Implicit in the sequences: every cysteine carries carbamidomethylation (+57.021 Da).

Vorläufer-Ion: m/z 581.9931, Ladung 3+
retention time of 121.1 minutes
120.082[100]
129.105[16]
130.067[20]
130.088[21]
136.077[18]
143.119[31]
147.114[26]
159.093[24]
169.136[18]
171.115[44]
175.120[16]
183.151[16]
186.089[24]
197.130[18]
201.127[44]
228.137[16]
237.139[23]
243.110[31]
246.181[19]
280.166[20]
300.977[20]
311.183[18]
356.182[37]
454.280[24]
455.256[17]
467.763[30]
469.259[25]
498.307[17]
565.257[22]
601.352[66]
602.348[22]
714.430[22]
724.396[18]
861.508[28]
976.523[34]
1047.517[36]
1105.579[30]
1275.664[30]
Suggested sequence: LGGQIGLEDFIFAHVK (prob. 60%); else LGGQLGLEDFIFAHVK (prob. 40%)
The I/L forms fit the peaks equally well.
Precursor neutral mass: 1742.957 Da
Peak annotations (top candidate): 120.082 = imm(F) | 129.105 = y1-H2O | 130.088 = y1-NH3 | 143.119 = a2 | 147.114 = y1 | 171.115 = b2 | 186.089 = GQ internal | 228.137 = b3 | 243.110 = GGQ internal | 246.181 = y2 | 454.280 = y4 | 469.259 = IFAH internal | 601.352 = y5 | 714.430 = y6 | 861.508 = y7 | 976.523 = y8 | 1105.579 = y9 | 1275.664 = y11

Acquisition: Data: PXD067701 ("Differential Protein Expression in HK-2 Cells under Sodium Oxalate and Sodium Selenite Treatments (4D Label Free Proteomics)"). Sample: Homo sapiens. Experimental condition: strain: HK-2; material: cells. Digestion: trypsin. Which instrument and fragmentation? Q Exactive and HCD.